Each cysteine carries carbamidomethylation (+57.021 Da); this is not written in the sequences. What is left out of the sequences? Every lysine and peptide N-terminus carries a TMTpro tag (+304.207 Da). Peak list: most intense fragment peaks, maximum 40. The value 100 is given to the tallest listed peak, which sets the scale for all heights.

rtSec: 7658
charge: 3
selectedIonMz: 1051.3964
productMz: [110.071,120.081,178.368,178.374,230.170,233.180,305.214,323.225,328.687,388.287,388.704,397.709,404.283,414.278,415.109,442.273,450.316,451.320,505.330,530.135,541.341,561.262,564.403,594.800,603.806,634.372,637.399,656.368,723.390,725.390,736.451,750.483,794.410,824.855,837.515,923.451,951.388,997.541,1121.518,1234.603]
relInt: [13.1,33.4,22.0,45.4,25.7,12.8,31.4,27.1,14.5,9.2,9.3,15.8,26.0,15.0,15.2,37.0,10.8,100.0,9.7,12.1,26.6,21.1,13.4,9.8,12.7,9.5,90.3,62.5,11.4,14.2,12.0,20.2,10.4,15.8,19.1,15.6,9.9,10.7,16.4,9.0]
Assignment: HVDS[Phospho]S[Phospho]EES[Phospho]LDS[Phospho]DDDCSLWK
Confidence: more likely than not
Other contenders: none
Ion assignments: 110.071 = immonium H | 305.214 = intact tag | 328.687 = b3++ | 414.278 = a1 | 442.273 = b1 | 451.320 = y1 | 541.341 = b2 | 637.399 = y2 | 656.368 = b3 | 725.390 = b4-H3PO4 | 750.483 = y3 | 837.515 = y4 | 997.541 = y5

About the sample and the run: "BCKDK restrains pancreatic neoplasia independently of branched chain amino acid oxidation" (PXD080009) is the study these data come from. Sample species: Mus musculus. Sample details: material: pancreas tissue; extract: phosphopeptide enrichment (Fe-NTA). The digesting enzyme was trypsin. Note that the data were acquired on Orbitrap Fusion Lumos with HCD fragmentation.